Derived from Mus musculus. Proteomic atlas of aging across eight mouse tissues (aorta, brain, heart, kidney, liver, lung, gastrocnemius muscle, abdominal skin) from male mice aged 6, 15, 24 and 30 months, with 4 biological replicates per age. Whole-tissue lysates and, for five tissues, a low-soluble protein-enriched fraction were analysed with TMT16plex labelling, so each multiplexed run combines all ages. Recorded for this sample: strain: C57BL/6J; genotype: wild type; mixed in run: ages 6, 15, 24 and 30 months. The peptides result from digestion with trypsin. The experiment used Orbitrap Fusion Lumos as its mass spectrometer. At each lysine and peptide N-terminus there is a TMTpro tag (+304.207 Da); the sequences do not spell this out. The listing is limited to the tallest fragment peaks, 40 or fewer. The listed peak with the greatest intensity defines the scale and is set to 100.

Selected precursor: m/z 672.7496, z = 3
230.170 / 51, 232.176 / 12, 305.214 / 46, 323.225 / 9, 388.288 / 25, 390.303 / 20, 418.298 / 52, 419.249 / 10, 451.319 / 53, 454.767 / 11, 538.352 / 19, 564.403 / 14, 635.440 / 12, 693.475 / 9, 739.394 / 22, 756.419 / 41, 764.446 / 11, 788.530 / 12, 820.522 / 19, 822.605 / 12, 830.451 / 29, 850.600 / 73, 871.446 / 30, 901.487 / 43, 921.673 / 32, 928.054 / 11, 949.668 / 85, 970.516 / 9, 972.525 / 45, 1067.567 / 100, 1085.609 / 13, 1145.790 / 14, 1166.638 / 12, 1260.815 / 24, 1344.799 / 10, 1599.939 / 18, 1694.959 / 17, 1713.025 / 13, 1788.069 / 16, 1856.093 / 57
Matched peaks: cleaved tag at 305.214, a(1) at 390.303, b(1) at 418.298, y(1) at 451.319, y(2) at 538.352, y(3)-NH3 at 739.394, y(3) at 756.419, a(2) at 822.605, b(2) at 850.600, y(4) at 871.446, a(3) at 921.673, b(3) at 949.668, y(5) at 970.516, y(6) at 1067.567, b(5) at 1145.790, y(7) at 1166.638, b(6) at 1260.815
Candidate: IKVPVDW(+31.99)SK
Probability: 90%
PTMs: dioxidation on W7
Calculated monoisotopic mass: 2015.2237 Da
Matched intensity: 58%
Backbone bonds with an ion: 8 of 8
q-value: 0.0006
Organism: Mus musculus
Neutral mass: 2015.227 Da